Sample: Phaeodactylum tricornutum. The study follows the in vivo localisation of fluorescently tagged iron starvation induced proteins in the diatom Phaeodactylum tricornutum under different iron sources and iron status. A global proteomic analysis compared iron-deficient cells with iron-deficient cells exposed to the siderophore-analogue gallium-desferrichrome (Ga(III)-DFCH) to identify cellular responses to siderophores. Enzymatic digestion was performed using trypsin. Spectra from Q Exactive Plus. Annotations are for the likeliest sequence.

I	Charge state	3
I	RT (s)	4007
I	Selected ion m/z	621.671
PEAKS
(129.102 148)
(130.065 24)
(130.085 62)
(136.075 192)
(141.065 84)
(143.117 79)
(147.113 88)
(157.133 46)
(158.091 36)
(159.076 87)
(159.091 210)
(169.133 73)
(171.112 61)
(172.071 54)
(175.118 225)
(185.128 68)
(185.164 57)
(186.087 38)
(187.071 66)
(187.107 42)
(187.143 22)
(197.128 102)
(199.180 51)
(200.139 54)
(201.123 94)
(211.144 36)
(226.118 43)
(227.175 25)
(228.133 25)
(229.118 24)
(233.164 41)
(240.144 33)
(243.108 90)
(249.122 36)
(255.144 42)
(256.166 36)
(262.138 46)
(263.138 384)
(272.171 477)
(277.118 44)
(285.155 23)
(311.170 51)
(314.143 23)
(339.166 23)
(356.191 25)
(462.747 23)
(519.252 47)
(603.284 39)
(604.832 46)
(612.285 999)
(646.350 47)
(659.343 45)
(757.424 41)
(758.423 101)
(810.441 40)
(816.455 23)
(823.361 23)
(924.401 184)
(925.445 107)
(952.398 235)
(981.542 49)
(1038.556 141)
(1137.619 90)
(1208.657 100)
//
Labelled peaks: 129.102 is y1-H2O | 130.085 is y1-NH3 | 147.113 is y1 | 159.076 is a2 | 187.071 is b2 | 262.138 is y2 | 339.166 is b4-H2O | 604.832 is y10++ | 810.441 is y6 | 1038.556 is y8 | 1137.619 is y9 | 1208.657 is y10
Peptide matches:
* ADLGNALAVLDQH(+57.02)LLDK, 0.35
Neutral mass: 1861.991 Da